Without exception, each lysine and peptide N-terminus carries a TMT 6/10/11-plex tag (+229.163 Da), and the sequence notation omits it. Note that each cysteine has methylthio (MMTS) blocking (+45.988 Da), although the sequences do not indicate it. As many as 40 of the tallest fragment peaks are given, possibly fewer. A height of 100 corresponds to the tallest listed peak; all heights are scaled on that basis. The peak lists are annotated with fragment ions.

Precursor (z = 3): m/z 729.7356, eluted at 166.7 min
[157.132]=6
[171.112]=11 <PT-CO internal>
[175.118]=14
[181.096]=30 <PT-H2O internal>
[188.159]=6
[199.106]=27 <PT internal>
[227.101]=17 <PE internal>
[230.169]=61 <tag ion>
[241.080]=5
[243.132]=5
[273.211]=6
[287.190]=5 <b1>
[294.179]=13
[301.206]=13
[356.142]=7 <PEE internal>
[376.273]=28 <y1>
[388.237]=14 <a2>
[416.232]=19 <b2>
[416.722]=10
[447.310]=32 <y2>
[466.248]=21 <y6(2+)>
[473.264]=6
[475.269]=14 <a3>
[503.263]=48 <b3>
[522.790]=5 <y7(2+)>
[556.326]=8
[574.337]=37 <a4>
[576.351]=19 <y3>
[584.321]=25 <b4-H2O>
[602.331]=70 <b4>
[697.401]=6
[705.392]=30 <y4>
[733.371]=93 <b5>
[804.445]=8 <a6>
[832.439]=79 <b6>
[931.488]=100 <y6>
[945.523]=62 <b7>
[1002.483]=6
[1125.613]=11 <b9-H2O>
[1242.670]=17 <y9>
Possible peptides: {"GESVMVLPTLPEEEAK": "99%"}
Calculated mass: 2186.1910 Da
Precursor error: -2.8 ppm
Bonds covered: 13 of 15
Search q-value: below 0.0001
Protein: Peroxiredoxin-6 (Prdx6, O35244)
Protein positions: 184-199
Species: Rattus norvegicus

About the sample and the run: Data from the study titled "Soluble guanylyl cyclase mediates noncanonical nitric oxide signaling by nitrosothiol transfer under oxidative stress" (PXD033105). The study covers Mus musculus and Rattus norvegicus. The peptides come from proteins digested with trypsin. The instrument used was Q Exactive HF.